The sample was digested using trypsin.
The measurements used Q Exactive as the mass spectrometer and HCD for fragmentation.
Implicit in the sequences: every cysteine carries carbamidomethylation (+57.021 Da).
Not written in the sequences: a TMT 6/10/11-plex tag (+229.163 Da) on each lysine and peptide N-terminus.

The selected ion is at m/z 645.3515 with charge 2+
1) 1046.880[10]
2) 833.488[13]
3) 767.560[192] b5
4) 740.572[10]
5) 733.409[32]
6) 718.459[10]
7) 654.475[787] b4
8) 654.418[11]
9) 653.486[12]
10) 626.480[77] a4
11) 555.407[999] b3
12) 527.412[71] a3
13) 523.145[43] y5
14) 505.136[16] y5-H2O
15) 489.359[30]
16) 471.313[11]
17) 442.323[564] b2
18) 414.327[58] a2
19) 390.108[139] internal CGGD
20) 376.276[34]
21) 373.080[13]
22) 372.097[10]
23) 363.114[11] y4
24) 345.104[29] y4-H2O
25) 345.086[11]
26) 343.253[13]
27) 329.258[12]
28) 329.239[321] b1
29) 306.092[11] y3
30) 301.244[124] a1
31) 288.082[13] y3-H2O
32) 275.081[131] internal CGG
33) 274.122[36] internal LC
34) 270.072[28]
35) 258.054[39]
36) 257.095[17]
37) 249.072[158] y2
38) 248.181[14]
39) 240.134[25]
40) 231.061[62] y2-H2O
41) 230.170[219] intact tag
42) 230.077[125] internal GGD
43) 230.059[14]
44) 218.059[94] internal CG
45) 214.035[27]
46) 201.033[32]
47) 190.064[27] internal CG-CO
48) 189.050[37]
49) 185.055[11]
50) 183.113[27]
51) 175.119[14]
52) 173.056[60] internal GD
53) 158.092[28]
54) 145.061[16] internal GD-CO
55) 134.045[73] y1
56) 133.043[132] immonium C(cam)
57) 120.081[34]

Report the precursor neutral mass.
1288.688 Da = 2 × (m/z − 1.00728).

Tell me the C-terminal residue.
Residue: aspartate (D).

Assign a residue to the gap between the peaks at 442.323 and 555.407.
The separation is 113.084, consistent with leucine or isoleucine (L/I) at residue mass 113.084.

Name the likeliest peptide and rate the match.
- VLLVLCGGDD, secure

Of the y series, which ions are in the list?
y1, y2, y3, y4 and y5.

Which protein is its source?
Annexin A4 (ANXA4, P09525), residues 310 to 319.

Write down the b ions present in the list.
b1, b2, b3, b4 and b5.

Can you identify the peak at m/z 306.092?
Peak at m/z 306.092, assigned y3: the last 3 residues (GDD), charge 1+.